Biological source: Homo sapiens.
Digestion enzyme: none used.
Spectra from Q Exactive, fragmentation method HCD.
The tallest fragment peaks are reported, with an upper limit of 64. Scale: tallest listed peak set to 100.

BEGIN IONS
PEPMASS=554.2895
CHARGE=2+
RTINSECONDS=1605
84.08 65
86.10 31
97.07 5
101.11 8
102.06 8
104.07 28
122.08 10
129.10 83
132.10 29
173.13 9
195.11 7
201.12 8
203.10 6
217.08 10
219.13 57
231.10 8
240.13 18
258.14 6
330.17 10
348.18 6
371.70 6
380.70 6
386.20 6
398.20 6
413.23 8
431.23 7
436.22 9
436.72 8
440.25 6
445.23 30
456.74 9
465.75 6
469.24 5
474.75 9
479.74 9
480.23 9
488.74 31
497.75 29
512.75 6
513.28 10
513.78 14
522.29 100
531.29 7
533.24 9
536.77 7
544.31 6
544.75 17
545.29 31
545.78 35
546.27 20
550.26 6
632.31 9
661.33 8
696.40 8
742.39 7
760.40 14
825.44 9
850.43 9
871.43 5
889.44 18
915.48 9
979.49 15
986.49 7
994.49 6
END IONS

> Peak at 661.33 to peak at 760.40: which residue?
The match is valine (V): gap 99.07, residue mass 99.07.

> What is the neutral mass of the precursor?
The neutral mass is 1106.564 Da, from (m/z − 1.00728) × 2.

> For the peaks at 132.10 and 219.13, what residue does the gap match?
Delta = 87.03; match: serine (S) (residue mass 87.03).

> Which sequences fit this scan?
KEQM(ox)KVESL 99%

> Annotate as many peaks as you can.
522.29  parent-CH4SO++
84.08  immonium K-NH3
219.13  y2
545.78  parent-NH3++
545.29  parent-H2O++
86.10  immonium L/I
488.74  b8++
445.23  b7++
132.10  y1
240.13  b2-H2O
889.44  b7
979.49  y8
760.40  b6
330.17  y3-H2O
217.08  int(ES)
479.74  b8-H2O++
480.23  b8-NH3++
850.43  y7
915.48  y8-CH4SO
533.24  b4
825.44  b7-CH4SO
436.22  b7-H2O++
696.40  b6-CH4SO
102.06  immonium E
201.12  y2-H2O
101.11  a1
436.72  b7-NH3++
661.33  b5
742.39  b6-H2O
380.70  b6++
348.18  y3
386.20  b3
371.70  b6-H2O++
258.14  b2
871.43  b7-H2O
469.24  b4-CH4SO